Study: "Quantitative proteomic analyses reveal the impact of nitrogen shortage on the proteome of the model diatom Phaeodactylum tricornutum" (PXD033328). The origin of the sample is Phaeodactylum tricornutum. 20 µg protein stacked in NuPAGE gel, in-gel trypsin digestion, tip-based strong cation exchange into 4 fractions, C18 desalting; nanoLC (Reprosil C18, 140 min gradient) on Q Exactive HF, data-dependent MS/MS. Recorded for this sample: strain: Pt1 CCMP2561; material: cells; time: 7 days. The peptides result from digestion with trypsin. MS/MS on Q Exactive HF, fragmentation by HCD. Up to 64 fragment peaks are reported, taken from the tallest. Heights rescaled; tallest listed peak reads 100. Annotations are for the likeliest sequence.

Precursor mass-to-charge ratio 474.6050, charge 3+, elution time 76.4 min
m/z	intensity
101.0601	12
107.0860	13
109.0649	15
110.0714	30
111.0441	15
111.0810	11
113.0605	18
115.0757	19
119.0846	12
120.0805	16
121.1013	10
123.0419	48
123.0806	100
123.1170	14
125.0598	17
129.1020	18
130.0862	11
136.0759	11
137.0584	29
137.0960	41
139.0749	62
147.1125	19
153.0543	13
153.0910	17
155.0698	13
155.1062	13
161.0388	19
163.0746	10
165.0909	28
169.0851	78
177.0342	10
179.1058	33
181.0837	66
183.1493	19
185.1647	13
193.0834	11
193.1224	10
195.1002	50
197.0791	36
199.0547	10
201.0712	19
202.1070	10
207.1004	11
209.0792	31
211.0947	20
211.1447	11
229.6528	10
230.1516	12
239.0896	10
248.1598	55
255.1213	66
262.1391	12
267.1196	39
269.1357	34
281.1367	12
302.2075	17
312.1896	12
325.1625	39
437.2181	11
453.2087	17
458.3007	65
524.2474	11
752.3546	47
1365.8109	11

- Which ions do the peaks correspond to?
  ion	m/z
y1	147.1125
y2	248.1598
y4	458.3007
y4^2+	229.6528
b4	453.2087
b5	524.2474
b7	752.3546
y1-H2O	129.1020
y1-NH3	130.0862
y2-H2O	230.1516
imm H	110.0714

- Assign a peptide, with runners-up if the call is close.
  DSLHALDLVPLTK (99%)

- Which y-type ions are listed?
  y1, y2 and y4.

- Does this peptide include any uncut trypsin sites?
  No missed sites.

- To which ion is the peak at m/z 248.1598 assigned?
  The peak at m/z 248.1598 is y2: the last 2 residues (TK), charge 1+.